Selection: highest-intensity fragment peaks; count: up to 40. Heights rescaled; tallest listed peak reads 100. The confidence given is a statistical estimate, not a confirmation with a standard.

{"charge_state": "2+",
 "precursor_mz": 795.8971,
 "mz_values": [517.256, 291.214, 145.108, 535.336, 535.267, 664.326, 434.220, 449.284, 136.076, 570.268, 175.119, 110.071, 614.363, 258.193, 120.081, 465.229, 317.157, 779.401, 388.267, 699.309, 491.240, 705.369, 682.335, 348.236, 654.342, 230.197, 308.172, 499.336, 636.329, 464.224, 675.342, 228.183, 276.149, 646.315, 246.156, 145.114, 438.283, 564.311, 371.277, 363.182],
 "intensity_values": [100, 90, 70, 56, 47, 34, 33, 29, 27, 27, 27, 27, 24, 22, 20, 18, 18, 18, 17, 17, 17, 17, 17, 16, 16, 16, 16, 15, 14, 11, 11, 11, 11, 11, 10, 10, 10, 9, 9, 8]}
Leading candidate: [iTRAQ4plex]-YFDEISQDTGK[iTRAQ4plex]
Chance of being right: 0.99
Modified residues: an iTRAQ 4-plex tag on the N-terminus and an iTRAQ 4-plex tag on K11 | Formula: C65[13C]6H107N15[15N]2O24 | Precursor mass error: -1.3 ppm | Share of listed intensity explained: 36% | Bond coverage: 8 of 10 | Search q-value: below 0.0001 | Source protein: Eukaryotic peptide chain release factor subunit 1 (Etf1, Q8BWY3) | Organism: Mus musculus | Measured neutral mass: 1589.780 Da | Order taken from the database: F2-D3, S6-Q7
Assignments: {"y1": 291.214, "tag ion": 145.108, "y3": 449.284, "Y immonium": 136.076, "b3": 570.268, "F immonium": 120.081, "y6": 779.401, "b4": 699.309, "y2": 348.236, "b1": 308.172, "y5-NH3": 675.342, "y4": 564.311}

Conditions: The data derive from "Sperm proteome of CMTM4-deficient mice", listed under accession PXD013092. The sample was sourced from Mus musculus. Conditions of this sample: material: sperm; itraq mix: Cmtm4 knockout and wild type. Peptides were produced with trypsin as the protease. Spectrometer: Q Exactive.